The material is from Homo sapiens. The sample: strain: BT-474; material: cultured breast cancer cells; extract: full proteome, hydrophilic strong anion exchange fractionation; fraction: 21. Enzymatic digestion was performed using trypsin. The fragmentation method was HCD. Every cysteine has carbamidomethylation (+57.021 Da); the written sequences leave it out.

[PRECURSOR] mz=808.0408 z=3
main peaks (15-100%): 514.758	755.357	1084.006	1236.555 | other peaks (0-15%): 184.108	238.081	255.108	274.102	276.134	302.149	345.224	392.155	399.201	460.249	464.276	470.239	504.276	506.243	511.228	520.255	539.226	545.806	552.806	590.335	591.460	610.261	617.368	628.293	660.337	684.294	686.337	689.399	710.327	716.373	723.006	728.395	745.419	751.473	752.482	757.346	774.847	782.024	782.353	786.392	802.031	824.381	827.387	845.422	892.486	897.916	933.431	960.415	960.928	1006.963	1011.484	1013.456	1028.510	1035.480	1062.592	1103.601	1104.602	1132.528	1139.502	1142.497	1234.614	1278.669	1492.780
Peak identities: y3+ at 345.224; y4+ at 460.249; y9+ at 1028.510; y9++ at 514.758; y12++ at 710.327; y13++ at 774.847; y14++ at 824.381; y15++ at 897.916; y16++ at 933.431; y17++ at 1006.963; y18++ at 1035.480; y19++ at 1084.006; y19+++ at 723.006; y20++ at 1132.528; y20+++ at 755.357; b2+ at 255.108; y7-H2O+ at 757.346; y9-NH3+ at 1011.484; y9-NH3++ at 506.243; b2-NH3+ at 238.081; b4-NH3+ at 392.155; b5-NH3+ at 539.226; b6-NH3+ at 610.261; precursor-NH3+++ at 802.031; GFA internal at 276.134; PGF internal at 302.149; PPGF internal at 399.201; PPGFA internal at 470.239; PGFAF internal at 520.255; PRDAED internal at 684.294
Best match: [Carbamyl]-NPPGFAFVEFEDPRDAEDAVR selected as M+1
Estimated probability: 0.90
Next best: none found
PTMs: carbamylation on the N-terminus
Chemical formula: C107H153N29O36
Monoisotopic mass: 2420.1033 Da
Share of listed intensity explained: 68%
Source protein: Serine/arginine-rich splicing factor 7 (SRSF7, Q16629)
Organism: Homo sapiens
Measured neutral mass: 2421.101 Da (M+1 peak)
Order not fixed by the main ion series: F10-D12, P13-E17, A19-R21